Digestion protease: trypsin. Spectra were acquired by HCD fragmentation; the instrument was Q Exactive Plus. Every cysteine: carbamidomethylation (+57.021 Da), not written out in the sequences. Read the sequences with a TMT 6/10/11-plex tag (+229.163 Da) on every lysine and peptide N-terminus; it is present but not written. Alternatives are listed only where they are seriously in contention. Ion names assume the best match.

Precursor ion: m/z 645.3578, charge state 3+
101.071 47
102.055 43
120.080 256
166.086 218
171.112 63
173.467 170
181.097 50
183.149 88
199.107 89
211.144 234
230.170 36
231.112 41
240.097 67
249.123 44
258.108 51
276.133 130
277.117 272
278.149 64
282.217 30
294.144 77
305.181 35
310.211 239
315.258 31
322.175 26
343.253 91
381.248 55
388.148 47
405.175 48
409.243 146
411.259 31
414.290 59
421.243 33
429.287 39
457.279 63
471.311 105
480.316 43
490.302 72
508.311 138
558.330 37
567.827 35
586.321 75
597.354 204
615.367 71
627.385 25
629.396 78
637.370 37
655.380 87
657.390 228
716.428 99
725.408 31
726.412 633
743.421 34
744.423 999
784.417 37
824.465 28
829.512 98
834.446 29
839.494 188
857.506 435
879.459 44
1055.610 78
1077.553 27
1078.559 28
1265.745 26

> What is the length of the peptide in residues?
Residues: 15.

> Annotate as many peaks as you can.
101.071 (Q immonium), 102.055 (E immonium), 120.080 (F immonium), 166.086 (y1), 171.112 (int(PT-CO)), 181.097 (int(PT-H2O)), 183.149 (int(IP-CO)), 199.107 (int(PT)), 211.144 (int(IP)), 230.170 (intact tag), 240.097 (int(EQ-H2O)), 258.108 (int(EQ)), 276.133 (y2-H2O), 277.117 (y2-NH3), 294.144 (y2), 310.211 (int(PLV)), 315.258 (a1), 343.253 (b1), 405.175 (y3-H2O), 409.243 (int(IPTP)), 411.259 (int(TPLV)), 414.290 (b2), 457.279 (int(PLVF)), 471.311 (b3), 508.311 (int(PTPLV)), 586.321 (int(PLVFE)), 629.396 (a4), 655.380 (int(PTPLVF)), 657.390 (b4), 716.428 (a5), 726.412 (b5-H2O), 744.423 (b5), 829.512 (a6), 839.494 (b6-H2O), 857.506 (b6), 879.459 (y7), 1055.610 (b8), 1077.553 (y9), 1078.559 (y9 13C), 1265.745 (b10)

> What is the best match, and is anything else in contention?
IAGWSIPTPLVFEQF (0.99)

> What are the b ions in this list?
b1, b2, b3, b4, b5, b6, b8 and b10.

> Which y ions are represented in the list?
y1, y2, y7 and y9.